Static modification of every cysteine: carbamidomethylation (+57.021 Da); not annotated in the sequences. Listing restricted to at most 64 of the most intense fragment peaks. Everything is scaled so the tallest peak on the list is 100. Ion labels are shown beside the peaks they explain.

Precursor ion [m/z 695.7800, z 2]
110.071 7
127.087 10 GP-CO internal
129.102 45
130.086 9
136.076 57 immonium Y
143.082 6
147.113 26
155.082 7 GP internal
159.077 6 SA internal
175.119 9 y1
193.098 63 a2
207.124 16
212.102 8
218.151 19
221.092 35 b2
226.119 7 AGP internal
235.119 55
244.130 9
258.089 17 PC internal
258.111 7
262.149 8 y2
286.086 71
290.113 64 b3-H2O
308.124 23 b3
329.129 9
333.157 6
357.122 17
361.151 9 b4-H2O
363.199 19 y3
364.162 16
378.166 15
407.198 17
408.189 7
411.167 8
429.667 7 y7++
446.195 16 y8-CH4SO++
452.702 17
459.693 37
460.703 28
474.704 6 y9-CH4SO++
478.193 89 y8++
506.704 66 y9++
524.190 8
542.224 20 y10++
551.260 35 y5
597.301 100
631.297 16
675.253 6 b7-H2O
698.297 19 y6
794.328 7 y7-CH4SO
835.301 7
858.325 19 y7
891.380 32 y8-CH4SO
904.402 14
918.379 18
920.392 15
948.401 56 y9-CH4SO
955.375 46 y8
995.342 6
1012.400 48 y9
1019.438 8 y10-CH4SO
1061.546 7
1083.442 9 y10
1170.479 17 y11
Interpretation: GYSAGPCM[Oxidation]GMTSR (confidence 98%)
Molecular formula: C54H87N17O20S3 | Matched intensity: 56% | Bond coverage: 10 of 12 | Protein's organism: Homo sapiens | Order not fixed by the main ion series: G1-Y2, G9-M10

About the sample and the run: Biological source: Homo sapiens. Sample conditions: material: urine; clinical group: healthy; extract: protein fraction (ultrafiltration retentate, digested); fraction: fraction 3-5; method: LC-MS/MS, Q Exactive. Which fragmentation method? HCD.